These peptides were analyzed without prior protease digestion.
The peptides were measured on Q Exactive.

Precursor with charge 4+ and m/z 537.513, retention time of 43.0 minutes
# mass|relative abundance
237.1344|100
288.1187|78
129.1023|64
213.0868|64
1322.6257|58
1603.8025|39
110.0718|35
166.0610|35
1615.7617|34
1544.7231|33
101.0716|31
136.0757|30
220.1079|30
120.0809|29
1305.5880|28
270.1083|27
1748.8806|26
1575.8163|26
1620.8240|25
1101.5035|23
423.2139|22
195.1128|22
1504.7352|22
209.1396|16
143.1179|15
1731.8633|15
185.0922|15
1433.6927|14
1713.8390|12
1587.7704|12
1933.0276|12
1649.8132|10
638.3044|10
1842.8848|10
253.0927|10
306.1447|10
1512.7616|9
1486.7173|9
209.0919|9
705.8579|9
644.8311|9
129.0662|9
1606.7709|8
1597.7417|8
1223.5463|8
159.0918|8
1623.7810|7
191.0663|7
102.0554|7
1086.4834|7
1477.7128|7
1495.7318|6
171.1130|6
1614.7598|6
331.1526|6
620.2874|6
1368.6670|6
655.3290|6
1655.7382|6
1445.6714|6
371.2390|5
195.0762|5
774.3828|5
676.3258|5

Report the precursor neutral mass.
2146.023 Da; that is (m/z − 1.00728) times 4.

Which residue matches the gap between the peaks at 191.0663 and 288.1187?
The gap amounts to 97.0524; the matching residue is proline (P) at residue mass 97.0528.

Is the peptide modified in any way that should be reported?
The answer is no.

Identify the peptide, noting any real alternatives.
VHWNTKYGDFGKAVQQPDG
Conf.: high
Competing matches: n/a

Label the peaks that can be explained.
- y2, 191.0663
- y3, 288.1187
- b2, 237.1344
- b3, 423.2139
- b5, 638.3044
- b9, 1101.5035
- b12, 1433.6927
- b13, 1504.7352
- b14, 1603.8025
- b15, 1731.8633
- y3-H2O, 270.1083
- b13-H2O, 1486.7173
- b15-H2O, 1713.8390
- b16-NH3, 1842.8848
- a2, 209.1396
- a14, 1575.8163
- internal AV-CO, 143.1179
- internal AV, 171.1130
- internal PD-CO, 185.0922
- internal PD, 213.0868
- imm(Q), 101.0716
- imm(H), 110.0718
- imm(F), 120.0809
- imm(Y), 136.0757
- imm(W), 159.0918